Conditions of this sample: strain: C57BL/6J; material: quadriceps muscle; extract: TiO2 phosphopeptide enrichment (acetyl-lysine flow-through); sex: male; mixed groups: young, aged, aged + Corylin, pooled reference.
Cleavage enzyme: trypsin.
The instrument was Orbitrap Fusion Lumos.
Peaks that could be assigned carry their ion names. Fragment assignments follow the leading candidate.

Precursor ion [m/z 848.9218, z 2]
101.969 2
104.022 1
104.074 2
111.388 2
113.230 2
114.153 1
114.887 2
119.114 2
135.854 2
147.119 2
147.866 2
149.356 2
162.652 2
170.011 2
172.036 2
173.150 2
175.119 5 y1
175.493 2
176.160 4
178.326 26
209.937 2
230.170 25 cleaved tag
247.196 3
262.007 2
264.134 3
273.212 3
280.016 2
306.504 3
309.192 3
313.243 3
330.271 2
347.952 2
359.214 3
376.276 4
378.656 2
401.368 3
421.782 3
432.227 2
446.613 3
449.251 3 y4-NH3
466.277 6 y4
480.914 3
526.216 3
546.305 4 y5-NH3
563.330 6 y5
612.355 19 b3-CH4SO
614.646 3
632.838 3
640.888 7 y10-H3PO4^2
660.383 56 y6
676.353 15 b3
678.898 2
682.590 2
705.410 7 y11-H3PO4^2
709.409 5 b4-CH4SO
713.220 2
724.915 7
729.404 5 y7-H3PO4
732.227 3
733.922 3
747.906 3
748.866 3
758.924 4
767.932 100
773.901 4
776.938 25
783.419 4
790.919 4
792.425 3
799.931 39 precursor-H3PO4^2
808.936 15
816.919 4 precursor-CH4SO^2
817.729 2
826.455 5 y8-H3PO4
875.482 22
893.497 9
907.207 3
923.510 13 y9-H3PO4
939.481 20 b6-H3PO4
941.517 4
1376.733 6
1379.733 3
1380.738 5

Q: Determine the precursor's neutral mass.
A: Evaluating 2 × (m/z − 1.00728) gives 1695.829 Da.

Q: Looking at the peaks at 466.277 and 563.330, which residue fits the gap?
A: The spacing of 97.053 matches proline (P), whose residue mass is 97.053.

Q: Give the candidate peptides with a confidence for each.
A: (ac)-M(ox)EK(tmt)PPS(ph)PPPPPR, probability 0.99